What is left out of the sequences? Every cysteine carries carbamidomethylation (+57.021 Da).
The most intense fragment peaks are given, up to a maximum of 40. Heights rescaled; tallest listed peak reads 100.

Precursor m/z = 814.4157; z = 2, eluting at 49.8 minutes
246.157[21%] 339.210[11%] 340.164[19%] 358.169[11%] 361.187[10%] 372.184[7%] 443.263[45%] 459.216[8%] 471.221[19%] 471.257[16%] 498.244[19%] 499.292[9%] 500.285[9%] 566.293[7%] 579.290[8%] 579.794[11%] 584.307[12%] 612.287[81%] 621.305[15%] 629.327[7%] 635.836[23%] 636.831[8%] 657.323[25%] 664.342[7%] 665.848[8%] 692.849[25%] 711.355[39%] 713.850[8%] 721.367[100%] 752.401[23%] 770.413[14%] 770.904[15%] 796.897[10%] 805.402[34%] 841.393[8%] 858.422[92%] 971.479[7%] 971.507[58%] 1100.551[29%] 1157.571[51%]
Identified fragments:
246.157,y2 +AR
361.187,y3 +D
498.244,y4 +H
612.287,y5 +N
711.355,y6 +V
858.422,y7 +F
971.507,y8 +I
1100.551,y9 +E
1157.571,y10 +G
579.290,y10²⁺
635.836,y11²⁺ +L
664.342,y12²⁺ +G
692.849,y13²⁺ +G
721.367,y14²⁺ +G
770.904,y15²⁺ +V
358.169,b5
471.257,b6 +L
657.323,b8 +GE
770.413,b9 +I
841.393,y7-NH3
340.164,b5-H2O
752.401,b9-H2O
443.263,a6
629.327,a8
805.402,p-H2O²⁺
579.794,y10²⁺ 13C
Candidates: {"SVGGGLGEIFVNHDAR": 0.99}
Formula: C70H110N22O23
Monoisotopic mass: 1626.8114 Da
Error: +3.3 ppm
Explained intensity: 85%
Backbone bonds with an ion: 14 of 15
Residues whose order the peaks leave open: A15-R16

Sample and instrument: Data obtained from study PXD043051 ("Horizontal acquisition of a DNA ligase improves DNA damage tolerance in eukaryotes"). Origin (species): Adineta vaga. Protease used: trypsin. For these measurements the instrument was timsTOF Pro.